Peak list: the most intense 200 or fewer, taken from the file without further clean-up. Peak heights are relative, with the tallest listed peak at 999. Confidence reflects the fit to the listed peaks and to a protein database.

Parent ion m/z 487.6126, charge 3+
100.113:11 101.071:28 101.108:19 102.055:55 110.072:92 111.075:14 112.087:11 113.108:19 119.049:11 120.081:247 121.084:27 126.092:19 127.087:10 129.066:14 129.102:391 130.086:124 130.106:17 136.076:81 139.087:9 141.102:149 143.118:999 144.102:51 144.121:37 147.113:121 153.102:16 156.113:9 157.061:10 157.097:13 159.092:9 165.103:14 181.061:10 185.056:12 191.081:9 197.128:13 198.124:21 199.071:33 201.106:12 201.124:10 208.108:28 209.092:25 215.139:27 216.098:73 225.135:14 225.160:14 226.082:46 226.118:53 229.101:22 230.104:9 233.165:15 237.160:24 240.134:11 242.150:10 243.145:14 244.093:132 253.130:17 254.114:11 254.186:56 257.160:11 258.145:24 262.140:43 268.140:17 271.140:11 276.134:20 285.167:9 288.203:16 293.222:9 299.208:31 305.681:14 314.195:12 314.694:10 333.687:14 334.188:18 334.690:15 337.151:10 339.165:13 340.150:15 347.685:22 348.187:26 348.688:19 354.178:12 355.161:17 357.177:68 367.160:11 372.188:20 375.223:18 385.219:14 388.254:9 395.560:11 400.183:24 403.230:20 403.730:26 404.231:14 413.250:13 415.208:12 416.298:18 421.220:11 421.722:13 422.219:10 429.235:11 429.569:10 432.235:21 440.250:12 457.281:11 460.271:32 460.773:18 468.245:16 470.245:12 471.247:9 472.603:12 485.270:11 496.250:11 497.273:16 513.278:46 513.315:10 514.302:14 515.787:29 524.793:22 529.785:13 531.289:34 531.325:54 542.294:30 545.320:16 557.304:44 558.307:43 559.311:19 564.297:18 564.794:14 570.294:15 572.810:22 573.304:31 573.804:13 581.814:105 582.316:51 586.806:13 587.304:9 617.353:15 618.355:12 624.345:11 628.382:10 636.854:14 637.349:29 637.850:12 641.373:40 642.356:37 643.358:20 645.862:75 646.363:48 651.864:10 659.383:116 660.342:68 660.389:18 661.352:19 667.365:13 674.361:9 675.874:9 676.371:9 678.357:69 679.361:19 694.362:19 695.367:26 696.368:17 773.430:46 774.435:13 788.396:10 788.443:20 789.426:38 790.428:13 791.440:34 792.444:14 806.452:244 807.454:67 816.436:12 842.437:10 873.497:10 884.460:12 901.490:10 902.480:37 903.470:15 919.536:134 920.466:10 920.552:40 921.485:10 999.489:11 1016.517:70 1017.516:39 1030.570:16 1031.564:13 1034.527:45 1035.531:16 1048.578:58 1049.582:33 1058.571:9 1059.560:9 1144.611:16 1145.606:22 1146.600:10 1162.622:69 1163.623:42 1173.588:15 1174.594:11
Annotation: 147.113 (y1), 262.140 (y2), 375.223 (y3), 531.325 (y4), 659.383 (y5), 806.452 (y6), 403.730 (y6(2+)), 919.536 (y7), 460.271 (y7(2+)), 1048.578 (y8), 524.793 (y8(2+)), 1162.622 (y9), 581.814 (y9(2+)), 645.862 (y10(2+)), 299.208 (b2), 413.250 (b3), 542.294 (b4), 129.102 (y1-H2O), 130.086 (y1-NH3), 513.315 (y4-H2O), 514.302 (y4-NH3), 257.160 (y4-H2O(2+)), 641.373 (y5-H2O), 642.356 (y5-NH3), 788.443 (y6-H2O), 789.426 (y6-NH3), 1030.570 (y8-H2O), 515.787 (y8-H2O(2+)), 1144.611 (y9-H2O), 572.810 (y9-H2O(2+)), 573.304 (y9-NH3(2+)), 636.854 (y10-H2O(2+)), 637.349 (y10-NH3(2+)), 141.102 (b2-H2O(2+)), 198.124 (b3-H2O(2+)), 143.118 (a1), 216.098 (int(NE-CO)), 226.082 (int(NE-H2O)), 243.145 (int(KN)), 244.093 (int(NE)), 276.134 (int(FQ)), 285.167 (int(QR)), 339.165 (int(NEL-H2O)), 354.178 (int(KNE-H2O)), 357.177 (int(NEL)), 372.188 (int(KNE)), 385.219 (int(RLD)), 432.235 (int(FQR)), 485.270 (int(KNEL)), 513.278 (int(QRLD)), 545.320 (int(LFQR)), 101.071 (Q immonium), 101.108 (K immonium), 102.055 (E immonium), 112.087 (R-NH3 immonium), 120.081 (F immonium), 121.084 (F immonium 13C), 130.106 (y1-H2O 13C), 144.121 (a1 13C), 404.231 (y6(2+) 13C), 460.773 (y7(2+) 13C), 573.804 (y9-NH3(2+) 13C), 582.316 (y9(2+) 13C), 637.850 (y10-NH3(2+) 13C), 643.358 (y5-NH3 13C), 646.363 (y10(2+) 13C), 660.389 (y5 13C), 790.428 (y6-NH3 13C), 807.454 (y6 13C), 1049.582 (y8 13C), 1145.606 (y9-H2O 13C), 1146.600 (y9-H2O 13C2), 1163.623 (y9 13C)
Likeliest peptide: (cam)-LKNELFQRLDK (prob. 0.90)
Elemental formula: C65H109N19O19; Precursor error: +0.9 ppm; Explained intensity: 65%; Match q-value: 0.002; Precursor neutral mass: 1459.816 Da; Order not shown by the fragments: none

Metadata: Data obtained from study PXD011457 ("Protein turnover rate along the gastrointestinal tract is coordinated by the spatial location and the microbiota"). Organism: Mus musculus. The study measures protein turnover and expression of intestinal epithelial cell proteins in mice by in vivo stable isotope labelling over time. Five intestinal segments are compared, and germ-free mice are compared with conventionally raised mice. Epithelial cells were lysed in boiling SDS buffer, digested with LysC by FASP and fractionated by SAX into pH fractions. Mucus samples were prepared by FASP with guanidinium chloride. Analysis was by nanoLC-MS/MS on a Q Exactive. Conditions of this sample: fraction: SAX fraction pH 11. Which fragmentation method? HCD.